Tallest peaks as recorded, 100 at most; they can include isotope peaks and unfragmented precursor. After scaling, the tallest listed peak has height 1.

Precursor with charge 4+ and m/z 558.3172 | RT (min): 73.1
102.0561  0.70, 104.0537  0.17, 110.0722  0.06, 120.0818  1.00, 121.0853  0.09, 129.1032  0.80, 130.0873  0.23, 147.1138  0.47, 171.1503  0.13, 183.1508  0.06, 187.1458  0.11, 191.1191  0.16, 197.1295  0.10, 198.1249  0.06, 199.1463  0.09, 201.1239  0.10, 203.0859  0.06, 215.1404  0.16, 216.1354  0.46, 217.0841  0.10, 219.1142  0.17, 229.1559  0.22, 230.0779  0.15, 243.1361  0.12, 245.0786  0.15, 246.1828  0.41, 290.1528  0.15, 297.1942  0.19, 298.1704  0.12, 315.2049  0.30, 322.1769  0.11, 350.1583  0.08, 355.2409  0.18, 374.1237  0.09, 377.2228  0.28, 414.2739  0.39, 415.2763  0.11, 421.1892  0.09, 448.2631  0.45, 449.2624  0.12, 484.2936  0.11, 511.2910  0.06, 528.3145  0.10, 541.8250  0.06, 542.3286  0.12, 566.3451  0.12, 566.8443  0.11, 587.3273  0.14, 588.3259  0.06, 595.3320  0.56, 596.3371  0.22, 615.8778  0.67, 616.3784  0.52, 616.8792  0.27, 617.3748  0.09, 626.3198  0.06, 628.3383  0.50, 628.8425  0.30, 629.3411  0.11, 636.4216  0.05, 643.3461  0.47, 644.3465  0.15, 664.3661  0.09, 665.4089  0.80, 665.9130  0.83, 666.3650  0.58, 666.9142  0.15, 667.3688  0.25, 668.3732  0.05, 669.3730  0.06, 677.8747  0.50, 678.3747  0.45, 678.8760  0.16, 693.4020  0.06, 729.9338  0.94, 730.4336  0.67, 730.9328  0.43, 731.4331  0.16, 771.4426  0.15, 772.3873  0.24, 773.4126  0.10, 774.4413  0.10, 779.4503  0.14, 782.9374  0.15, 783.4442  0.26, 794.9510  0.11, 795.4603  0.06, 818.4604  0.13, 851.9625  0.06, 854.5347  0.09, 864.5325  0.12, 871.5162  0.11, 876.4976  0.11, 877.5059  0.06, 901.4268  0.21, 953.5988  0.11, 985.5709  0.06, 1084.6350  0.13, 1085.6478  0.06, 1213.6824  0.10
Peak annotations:
y1: 147.1138
y2: 246.1828
y3: 377.2228
y4: 448.2631
y5: 595.3320
y5(2+): 298.1704
y6: 666.3650
y7: 779.4503
y8: 876.4976
y10(2+): 566.3451
y11(2+): 615.8778
y12(2+): 665.4089
y13(2+): 729.9338
y15(2+): 851.9625
b2: 216.1354
b3: 315.2049
b4: 414.2739
b5: 528.3145
b6: 643.3461
b6(2+): 322.1769
b7: 772.3873
b8: 901.4268
b11(2+): 628.3383
b12(2+): 677.8747
b14(2+): 782.9374
b15(2+): 818.4604
y1-18: 129.1032
y1-17: 130.0873
y2-17: 229.1559
b2-18: 198.1249
b3-18: 297.1942
b5-17: 511.2910
b6-17: 626.3198
b12-17(2+): 669.3730
b14-17(2+): 774.4413
VV-28 internal: 171.1503
AF-28 internal: 191.1191
VP internal: 197.1295
VV internal: 199.1463
AM internal: 203.0859
DE-28 internal: 217.0841
AF internal: 219.1142
ND internal: 230.0779
DE internal: 245.0786
AFA internal: 290.1528
FAM internal: 350.1583
DEE internal: 374.1237
EVVR internal: 484.2936
E immonium: 102.0561
M immonium: 104.0537
F immonium: 120.0818
F immonium M+1: 121.0853
b4 M+1: 415.2763
y4 M+1: 449.2624
y10(2+) M+1: 566.8443
y5 M+1: 596.3371
y11(2+) M+1: 616.3784
y11(2+) M+2: 616.8792
b11(2+) M+1: 628.8425
b11(2+) M+2: 629.3411
b6 M+1: 644.3465
y12(2+) M+1: 665.9130
y6 M+1: 667.3688
y6 M+2: 668.3732
b12(2+) M+1: 678.3747
b12(2+) M+2: 678.8760
y13(2+) M+1: 730.4336
y13(2+) M+2: 730.9328
y13(2+) M+3: 731.4331
b14(2+) M+1: 783.4442
y8 M+1: 877.5059
Best candidate: SKVVNDEEVVRVPLAFAMVK
Probability: 0.99
PTMs: none; Molecular formula: C100H168N26O29S; Monoisotopic mass: 2229.2191 Da; Precursor error: +9.2 ppm; Backbone bonds with an ion: 18 of 19; Protein match: Small subunit processome component 20 homolog (UTP20, O75691); Location: 1810-1829

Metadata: The sample originates from Homo sapiens. Experimental condition: extract: whole proteome; method: triplex SILAC (light/medium/heavy), basic reversed-phase fractionation, Q Exactive; silac mix: light DMSO, medium lenalidomide 1 uM, heavy lenalidomide 10 uM; fraction: 19. The protein sample was treated with trypsin for digestion. Frag. method: HCD.